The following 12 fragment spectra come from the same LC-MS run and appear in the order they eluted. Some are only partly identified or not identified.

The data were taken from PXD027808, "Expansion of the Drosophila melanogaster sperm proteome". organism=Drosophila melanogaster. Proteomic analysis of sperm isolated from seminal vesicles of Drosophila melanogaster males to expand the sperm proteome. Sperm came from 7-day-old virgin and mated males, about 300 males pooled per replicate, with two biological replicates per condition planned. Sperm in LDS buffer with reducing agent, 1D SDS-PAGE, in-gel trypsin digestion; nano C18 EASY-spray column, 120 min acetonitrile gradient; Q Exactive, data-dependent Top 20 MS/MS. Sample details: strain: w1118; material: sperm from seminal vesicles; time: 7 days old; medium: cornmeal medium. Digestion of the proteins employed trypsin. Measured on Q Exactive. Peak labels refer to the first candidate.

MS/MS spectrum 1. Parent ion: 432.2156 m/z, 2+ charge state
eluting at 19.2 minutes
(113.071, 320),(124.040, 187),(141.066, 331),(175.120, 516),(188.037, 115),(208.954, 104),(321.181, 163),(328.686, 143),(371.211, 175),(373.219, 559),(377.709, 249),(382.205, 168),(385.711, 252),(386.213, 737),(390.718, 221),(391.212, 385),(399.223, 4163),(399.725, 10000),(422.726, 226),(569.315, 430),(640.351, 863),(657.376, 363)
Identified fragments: no assignments
Best match: not identified

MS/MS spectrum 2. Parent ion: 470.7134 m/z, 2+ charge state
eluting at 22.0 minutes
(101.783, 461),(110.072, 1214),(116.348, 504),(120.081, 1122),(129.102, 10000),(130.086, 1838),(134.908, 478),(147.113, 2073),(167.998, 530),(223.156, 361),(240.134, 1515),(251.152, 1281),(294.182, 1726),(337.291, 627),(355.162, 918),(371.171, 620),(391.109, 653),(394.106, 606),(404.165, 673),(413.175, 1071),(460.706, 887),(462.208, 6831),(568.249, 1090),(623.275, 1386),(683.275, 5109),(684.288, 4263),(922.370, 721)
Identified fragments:
y1	147.113
y2	294.182
y4	568.249
y5	683.275
y1-H2O	129.102
y1-NH3	130.086
b2-H2O	240.134
b3-H2O	355.162
p-NH3(2+)	462.208
Imm-F	120.081
Best match: EKDC(cam)NFK [very likely]

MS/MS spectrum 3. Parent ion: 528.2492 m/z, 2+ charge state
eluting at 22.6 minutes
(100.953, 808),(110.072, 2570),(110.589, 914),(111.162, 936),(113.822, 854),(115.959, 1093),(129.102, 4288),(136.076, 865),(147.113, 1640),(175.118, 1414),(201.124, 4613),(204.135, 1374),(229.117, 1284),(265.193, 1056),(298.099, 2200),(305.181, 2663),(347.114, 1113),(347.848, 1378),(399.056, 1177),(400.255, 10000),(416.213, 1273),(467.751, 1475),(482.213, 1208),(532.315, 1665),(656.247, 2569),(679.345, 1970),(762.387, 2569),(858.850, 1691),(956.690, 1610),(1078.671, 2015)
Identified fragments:
y1	147.113
y4	400.255
b2	298.099
b5	656.247
y1-H2O	129.102
Imm-H	110.072
Best match: HC(cam)KDDPGVK [toss-up]

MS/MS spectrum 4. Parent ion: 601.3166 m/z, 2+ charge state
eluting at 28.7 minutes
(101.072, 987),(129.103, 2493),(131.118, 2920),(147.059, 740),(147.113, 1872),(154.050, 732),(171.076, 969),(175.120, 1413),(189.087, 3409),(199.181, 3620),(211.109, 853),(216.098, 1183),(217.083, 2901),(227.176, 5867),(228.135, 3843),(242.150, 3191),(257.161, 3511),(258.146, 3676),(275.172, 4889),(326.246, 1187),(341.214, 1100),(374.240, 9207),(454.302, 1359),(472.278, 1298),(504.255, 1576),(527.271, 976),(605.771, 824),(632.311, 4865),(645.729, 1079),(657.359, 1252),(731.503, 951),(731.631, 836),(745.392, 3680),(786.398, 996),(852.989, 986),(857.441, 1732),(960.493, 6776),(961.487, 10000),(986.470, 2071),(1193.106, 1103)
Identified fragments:
y1	175.120
y4	504.255
y5	632.311
y6	745.392
y8	960.493
b2	242.150
Imm-Q	101.072
Best match: LQSQLQSQNR [very likely]

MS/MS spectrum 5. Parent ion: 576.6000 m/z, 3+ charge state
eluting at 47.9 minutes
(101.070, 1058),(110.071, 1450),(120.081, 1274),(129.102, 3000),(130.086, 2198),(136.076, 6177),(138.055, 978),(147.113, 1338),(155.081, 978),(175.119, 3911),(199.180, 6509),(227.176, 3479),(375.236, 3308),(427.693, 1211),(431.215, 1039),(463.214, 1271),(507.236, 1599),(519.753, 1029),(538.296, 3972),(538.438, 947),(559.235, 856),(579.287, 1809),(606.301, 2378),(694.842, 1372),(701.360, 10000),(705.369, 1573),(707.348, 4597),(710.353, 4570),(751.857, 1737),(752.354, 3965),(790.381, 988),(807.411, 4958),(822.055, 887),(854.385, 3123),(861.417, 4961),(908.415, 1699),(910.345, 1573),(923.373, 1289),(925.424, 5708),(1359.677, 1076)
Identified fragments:
y1	175.119
y3	375.236
y4	538.296
y5	701.360
b8-H2O	910.345
Imm-Q	101.070
Imm-H	110.071
Imm-Y	136.076
Best match: TTHQEEDSVYYLSR [very likely]
Apparently also in the isolation window: LLAM(ox)QEQFR (2+, m/z 576.30): b2 227.176, y4 579.287, y5 707.348, y6 854.385, y7 925.424

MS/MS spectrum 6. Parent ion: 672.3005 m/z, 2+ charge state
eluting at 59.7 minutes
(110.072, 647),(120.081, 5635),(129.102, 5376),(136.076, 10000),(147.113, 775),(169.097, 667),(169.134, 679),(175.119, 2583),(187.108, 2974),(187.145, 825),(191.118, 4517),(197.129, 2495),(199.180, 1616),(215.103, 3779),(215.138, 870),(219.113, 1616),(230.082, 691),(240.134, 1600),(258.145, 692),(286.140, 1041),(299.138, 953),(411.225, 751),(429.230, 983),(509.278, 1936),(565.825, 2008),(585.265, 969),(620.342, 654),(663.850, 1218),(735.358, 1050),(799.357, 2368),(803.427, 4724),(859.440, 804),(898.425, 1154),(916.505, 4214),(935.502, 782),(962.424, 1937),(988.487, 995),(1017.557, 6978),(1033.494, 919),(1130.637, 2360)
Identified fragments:
y1	147.113
y4	585.265
y6	799.357
y7	962.424
b2	219.113
y1-H2O	129.102
y2-NH3	258.145
y7-CH4SO	898.425
a2	191.118
Imm-F	120.081
Imm-Y	136.076
Best match: AFYYDVYM(ox)QK [very likely]
Apparently also in the isolation window: DVLTLEELKER (2+, m/z 672.87): y1 175.119, b2 215.103, b4 429.230, y6 803.427, y7 916.505, y8 1017.557, y9 1130.637

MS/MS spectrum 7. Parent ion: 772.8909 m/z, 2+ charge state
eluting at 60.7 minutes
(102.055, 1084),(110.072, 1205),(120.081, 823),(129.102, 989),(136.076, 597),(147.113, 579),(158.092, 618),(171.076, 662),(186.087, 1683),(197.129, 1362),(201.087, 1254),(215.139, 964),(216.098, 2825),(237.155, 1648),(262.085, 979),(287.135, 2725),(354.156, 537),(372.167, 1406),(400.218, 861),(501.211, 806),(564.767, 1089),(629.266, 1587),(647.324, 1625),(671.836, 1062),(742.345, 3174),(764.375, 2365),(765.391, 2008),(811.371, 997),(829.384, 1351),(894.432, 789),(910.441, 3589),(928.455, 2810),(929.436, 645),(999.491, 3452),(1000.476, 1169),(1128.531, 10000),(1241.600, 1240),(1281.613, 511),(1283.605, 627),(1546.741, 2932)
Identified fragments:
b2	186.087
b3	287.135
b9	1000.476
b10	1128.531
b10(2+)	564.767
b11	1241.600
y3-NH3	400.218
y11-NH3(2+)	671.836
a2	158.092
p-NH3(2+)	764.375
Imm-E	102.055
Best match: GQTEREGEIQIER [long shot]

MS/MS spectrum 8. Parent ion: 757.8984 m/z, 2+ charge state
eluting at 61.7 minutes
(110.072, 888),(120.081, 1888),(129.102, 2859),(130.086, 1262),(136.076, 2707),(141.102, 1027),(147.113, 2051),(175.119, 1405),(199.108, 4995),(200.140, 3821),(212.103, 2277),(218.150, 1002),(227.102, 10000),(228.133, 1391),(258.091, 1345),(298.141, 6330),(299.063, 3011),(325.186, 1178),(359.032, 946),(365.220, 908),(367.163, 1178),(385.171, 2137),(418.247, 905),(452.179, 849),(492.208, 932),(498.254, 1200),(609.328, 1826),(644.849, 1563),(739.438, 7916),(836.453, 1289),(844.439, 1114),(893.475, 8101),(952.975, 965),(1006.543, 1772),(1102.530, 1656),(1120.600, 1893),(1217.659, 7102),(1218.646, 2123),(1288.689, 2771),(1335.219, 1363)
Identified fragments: no assignments
Best match: unknown

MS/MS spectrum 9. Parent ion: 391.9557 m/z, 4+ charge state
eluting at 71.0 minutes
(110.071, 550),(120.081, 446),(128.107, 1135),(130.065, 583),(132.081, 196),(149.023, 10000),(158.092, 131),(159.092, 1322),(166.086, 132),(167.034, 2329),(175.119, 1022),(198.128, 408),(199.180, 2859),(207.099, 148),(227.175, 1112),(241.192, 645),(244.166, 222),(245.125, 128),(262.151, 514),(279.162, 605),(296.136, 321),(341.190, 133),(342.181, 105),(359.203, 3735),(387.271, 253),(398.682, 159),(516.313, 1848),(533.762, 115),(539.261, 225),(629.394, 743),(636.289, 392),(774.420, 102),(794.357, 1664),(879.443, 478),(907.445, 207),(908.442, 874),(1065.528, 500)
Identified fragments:
y1	175.119
y2	262.151
y3	359.203
b3	296.136
b7	794.357
b8	907.445
y1-NH3	158.092
y2-NH3	245.125
y3-H2O	341.190
a8	879.443
Imm-H	110.071
Imm-F	120.081
Imm-W	159.092
Best match: GTHVFHDLWIPSR [near certain]

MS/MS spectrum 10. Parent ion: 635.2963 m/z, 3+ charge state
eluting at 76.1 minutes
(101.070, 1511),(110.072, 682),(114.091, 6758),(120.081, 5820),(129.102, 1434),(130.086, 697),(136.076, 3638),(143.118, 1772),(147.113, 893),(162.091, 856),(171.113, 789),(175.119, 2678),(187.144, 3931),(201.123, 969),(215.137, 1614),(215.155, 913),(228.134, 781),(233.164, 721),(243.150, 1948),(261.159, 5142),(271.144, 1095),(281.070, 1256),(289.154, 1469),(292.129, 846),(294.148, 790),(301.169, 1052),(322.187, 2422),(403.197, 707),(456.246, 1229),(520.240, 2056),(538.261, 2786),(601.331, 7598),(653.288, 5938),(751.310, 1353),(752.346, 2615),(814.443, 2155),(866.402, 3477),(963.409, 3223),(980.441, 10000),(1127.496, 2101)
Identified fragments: no assignments
Best match: no peptide assigned

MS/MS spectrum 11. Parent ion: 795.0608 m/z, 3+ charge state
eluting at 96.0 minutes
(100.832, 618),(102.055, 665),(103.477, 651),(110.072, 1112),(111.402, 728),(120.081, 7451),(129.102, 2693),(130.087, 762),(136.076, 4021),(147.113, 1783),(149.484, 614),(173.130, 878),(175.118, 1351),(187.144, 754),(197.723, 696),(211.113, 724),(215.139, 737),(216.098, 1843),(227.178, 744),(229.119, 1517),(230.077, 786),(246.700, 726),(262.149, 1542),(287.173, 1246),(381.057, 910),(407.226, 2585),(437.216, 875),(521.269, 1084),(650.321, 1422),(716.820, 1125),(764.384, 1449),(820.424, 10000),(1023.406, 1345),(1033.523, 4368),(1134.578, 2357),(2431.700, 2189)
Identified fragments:
y1	147.113
y3	407.226
y4	521.269
y5	650.321
y7	820.424
y10	1033.523
y11	1134.578
b2	229.119
b8	1023.406
y1-H2O	129.102
y1-NH3	130.087
int(LT-CO)	187.144
int(LT)	215.139
int(TGG)	216.098
int(DN)	230.077
Imm-E	102.055
Imm-F	120.081
Imm-Y	136.076
Best match: IDNAEWM(ox)FLLTGGVGLENPYK [very likely]

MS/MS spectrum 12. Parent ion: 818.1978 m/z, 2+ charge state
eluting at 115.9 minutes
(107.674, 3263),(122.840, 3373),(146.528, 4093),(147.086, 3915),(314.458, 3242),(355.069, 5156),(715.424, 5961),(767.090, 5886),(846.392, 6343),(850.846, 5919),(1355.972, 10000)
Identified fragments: no assignments
Best match: not identified